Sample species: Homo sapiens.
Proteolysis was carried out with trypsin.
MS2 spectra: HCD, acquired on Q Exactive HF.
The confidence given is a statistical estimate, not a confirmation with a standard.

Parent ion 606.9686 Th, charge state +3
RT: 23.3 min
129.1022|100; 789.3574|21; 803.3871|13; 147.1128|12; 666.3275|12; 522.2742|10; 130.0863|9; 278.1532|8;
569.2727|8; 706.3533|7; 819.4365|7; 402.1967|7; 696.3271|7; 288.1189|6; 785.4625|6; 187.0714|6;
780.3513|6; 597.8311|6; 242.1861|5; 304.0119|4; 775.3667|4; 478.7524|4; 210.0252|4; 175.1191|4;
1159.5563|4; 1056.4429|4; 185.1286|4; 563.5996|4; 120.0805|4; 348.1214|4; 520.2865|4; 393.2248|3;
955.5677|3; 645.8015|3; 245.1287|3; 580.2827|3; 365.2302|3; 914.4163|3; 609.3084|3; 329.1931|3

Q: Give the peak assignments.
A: 147.1128 [y1 +K], 278.1532 [y2 +M], 522.2742 [y4 +PF], 609.3084 [y5 +S], 666.3275 [y6 +G], 803.3871 [y7 +H], 402.1967 [y7++], 1159.5563 [y10 +DLQ], 580.2827 [y10++], 645.8015 [y11++ +M], 696.3271 [y12++ +T], 789.3574 [y14++ +GE], 569.2727 [y15+++ +K], 242.1861 [b2 +LK], 775.3667 [b7], 129.1022 [y1-H2O], 130.0863 [y1-NH3], 914.4163 [y8-NH3], 780.3513 [y14-H2O++], 187.0714 [GE internal], 245.1287 [PF internal], 288.1189 [GET internal], 348.1214 [TMD internal], 120.0805 [imm(F)]

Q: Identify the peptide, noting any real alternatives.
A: LKGETMDLQHGSPFMK, probability 99%